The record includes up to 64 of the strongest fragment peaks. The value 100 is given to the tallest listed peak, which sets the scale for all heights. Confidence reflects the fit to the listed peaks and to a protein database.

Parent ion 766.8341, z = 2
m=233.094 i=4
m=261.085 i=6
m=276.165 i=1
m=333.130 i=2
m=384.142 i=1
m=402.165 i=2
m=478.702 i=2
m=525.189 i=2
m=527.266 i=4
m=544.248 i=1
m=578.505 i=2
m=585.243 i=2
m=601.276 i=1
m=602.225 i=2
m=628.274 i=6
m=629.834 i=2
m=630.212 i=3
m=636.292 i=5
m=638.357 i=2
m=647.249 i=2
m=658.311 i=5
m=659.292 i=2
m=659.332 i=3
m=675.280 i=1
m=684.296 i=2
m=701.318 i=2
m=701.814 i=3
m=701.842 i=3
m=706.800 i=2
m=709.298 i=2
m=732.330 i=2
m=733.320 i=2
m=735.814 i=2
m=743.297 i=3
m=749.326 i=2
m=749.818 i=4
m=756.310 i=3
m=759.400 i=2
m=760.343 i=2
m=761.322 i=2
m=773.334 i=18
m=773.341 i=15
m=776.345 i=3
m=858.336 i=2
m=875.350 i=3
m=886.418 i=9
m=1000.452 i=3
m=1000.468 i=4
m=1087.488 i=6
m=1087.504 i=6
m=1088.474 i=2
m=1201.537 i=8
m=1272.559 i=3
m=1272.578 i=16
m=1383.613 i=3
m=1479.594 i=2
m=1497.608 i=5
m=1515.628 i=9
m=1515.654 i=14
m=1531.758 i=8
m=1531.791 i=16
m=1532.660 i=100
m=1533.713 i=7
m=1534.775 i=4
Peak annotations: 1532.66: precursor; 773.33: y6; 1272.58: y11; 886.42: y7; 1201.54: y10; 628.27: y11-NH3(2+); 1087.49: y9; 658.31: y5; 1000.47: y8; 527.27: y4; 233.09: a2; 743.30: b7-NH3; 701.81: y12(2+) isotope; 1383.61: y12-H2O; 630.21: b6-NH3; 756.31: y6-NH3; 875.35: b8; 701.32: y12(2+); 647.25: b6; 760.34: b7; 858.34: b8-NH3; 732.33: a7; 276.17: y2; 544.25: y9(2+); 601.28: y10(2+)
Assignment: MEANSNLN[Deamidated]MNHTR, confident, 98%
Mods: deamidation on N8 | Molecular formula: C59H97N21O23S2 | Calculated mass: 1531.6508 Da | Precursor mass error: +1.9 ppm | Share of listed intensity explained: 58% | Bond coverage: 10 of 12 | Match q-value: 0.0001 | Neutral mass: 1531.654 Da

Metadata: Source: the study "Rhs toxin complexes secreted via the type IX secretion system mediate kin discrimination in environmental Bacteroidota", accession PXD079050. The analysed material came from Chryseobacterium nematophagum. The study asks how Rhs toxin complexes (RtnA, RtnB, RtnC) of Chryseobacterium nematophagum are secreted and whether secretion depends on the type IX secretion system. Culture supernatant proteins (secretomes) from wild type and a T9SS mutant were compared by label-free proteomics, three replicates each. Conditions of this sample: material: culture supernatant (secreted proteins); genotype: wild type; time: overnight culture; extract: TCA precipitation. Proteins were subjected to digestion with trypsin. Measured on timsTOF HT.